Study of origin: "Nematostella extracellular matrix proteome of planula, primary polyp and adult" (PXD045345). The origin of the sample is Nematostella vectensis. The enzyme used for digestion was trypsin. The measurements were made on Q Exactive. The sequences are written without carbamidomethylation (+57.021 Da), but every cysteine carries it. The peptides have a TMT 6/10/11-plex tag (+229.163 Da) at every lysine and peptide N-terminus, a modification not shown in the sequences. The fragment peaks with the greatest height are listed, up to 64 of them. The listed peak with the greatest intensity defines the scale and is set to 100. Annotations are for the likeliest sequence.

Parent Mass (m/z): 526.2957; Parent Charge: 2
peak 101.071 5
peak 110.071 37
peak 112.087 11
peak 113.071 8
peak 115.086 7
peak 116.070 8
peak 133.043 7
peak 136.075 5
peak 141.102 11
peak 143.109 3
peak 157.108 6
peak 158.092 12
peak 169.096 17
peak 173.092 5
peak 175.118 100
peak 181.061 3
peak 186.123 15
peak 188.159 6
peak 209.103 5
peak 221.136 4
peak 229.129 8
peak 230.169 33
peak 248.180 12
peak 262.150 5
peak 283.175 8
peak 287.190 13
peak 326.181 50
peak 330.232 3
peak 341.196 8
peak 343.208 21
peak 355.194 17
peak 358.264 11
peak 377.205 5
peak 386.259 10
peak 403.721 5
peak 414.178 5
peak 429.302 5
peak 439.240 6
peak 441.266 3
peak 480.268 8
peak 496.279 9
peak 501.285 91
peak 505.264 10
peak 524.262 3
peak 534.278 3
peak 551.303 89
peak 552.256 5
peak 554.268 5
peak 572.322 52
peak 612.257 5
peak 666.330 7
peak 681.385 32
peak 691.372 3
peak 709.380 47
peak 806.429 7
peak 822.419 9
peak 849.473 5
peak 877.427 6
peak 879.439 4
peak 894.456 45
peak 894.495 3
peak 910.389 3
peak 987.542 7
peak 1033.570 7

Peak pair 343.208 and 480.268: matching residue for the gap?
The step is 137.060; histidine (H) has residue mass 137.059 and matches it.

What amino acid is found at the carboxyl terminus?
Arginine (R)

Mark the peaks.
175.118 = y1, 343.208 = y3, 480.268 = y4, 551.303 = y5, 666.330 = y6, 287.190 = b1, 386.259 = b2, 501.285 = b3, 572.322 = b4, 709.380 = b5, 355.194 = b5++, 806.429 = b6, 403.721 = b6++, 439.240 = b7++, 157.108 = y1-H2O, 158.092 = y1-NH3, 229.129 = y2-NH3, 326.181 = y3-NH3, 534.278 = y5-NH3, 691.372 = b5-H2O, 358.264 = a2, 681.385 = a5, 141.102 = internal-PA-CO, 169.096 = internal-PA, 209.103 = internal-AH, 110.071 = imm(H), 112.087 = imm(R-NH3), 230.169 = intact tag

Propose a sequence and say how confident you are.
GVDAHPAR, probability 0.99